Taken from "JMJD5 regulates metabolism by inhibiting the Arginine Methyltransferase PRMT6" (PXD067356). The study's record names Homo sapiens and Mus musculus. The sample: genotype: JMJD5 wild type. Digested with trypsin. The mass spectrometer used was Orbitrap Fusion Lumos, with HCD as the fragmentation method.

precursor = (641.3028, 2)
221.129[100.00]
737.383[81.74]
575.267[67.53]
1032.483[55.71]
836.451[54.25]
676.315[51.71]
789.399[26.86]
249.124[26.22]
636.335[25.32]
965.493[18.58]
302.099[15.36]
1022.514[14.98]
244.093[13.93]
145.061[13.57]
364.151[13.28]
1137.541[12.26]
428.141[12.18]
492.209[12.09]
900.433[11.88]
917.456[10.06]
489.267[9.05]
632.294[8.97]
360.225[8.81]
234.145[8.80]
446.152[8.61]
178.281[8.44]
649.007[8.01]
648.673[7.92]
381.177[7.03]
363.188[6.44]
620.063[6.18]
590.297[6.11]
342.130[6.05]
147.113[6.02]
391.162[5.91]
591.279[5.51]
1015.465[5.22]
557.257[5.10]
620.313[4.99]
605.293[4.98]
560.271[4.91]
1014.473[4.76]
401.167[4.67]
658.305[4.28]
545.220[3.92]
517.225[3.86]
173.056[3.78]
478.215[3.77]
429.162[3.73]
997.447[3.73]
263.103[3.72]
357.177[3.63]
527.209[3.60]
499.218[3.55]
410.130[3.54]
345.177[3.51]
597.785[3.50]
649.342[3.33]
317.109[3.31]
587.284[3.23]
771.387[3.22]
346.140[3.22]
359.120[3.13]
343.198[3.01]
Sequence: SGN[+0.9840]GEVTFENVK (very strong)
Modifications: deamidation on N3; Formula: C54H84N14O22; Calculated mass: 1280.5885 Da; Explained intensity: 38%; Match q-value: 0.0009; Observed mass: 1280.591 Da
Identified fragments: y1 at 147.113 | y3 at 360.225 | y4 at 489.267 | y5 at 636.335 | y6 at 737.383 | y7 at 836.451 | y8 at 965.493 | y9 at 1022.514 | y10 at 1137.541 | y11 2+ at 597.785 | b2 at 145.061 | b4 at 317.109 | b5 at 446.152 | b6 at 545.220 | y3-NH3 at 343.198 | y10-H2O 2+ at 560.271 | b5-H2O at 428.141 | b6-H2O at 527.209 | a6 at 517.225 | prec-H2O 2+ at 632.294 | int N[+0.9840]GE at 302.099 | int GN[+0.9840]GE at 359.120 | int FEN at 391.162 | int N[+0.9840]GEV at 401.167
Likely interfering peptide: TFDQLTPDESK, 2+, precursor 640.80. Ions: y2 at 234.145 | b2 at 249.124 | y3 at 363.188 | b3 at 364.151 | y4 at 478.215 | b4 at 492.209 | y5 at 575.267 | b5 at 605.293 | y6 at 676.315 | y7 at 789.399 | y8 at 917.456 | y9 at 1032.483